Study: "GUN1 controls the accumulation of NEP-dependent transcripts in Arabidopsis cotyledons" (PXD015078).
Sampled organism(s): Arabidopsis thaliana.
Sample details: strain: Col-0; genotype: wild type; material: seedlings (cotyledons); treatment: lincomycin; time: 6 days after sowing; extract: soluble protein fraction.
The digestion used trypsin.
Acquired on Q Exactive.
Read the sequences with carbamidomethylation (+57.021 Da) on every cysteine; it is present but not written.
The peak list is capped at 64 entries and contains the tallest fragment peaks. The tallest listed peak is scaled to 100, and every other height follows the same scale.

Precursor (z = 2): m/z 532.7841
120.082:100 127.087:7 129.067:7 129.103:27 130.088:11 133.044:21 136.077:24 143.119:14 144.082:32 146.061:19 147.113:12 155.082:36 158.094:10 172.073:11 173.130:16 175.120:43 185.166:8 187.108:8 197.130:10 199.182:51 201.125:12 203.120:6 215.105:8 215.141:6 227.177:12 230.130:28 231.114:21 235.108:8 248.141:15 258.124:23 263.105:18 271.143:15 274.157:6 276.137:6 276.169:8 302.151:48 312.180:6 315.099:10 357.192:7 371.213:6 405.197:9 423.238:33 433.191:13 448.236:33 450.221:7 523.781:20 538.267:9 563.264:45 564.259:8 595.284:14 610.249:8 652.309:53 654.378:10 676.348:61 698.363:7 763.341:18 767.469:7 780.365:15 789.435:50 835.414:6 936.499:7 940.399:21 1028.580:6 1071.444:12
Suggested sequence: QFILDCLR
Certainty: 0.99
Modifications: only the fixed ones
Mass error: +4.9 ppm
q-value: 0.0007
Measured neutral mass: 1063.554 Da
Residues whose order the peaks leave open: C6-L7
Peaks accounted for: 120.08 Imm-F, 133.04 Imm-C(cam), 158.09 y1-NH3, 175.12 y1, 248.14 a2, 258.12 b2-H2O, 276.14 b2, 371.21 b3-H2O, 448.24 y3, 523.78 precursor-H2O²⁺, 563.26 y4, 676.35 y5, 789.44 y6, 936.50 y7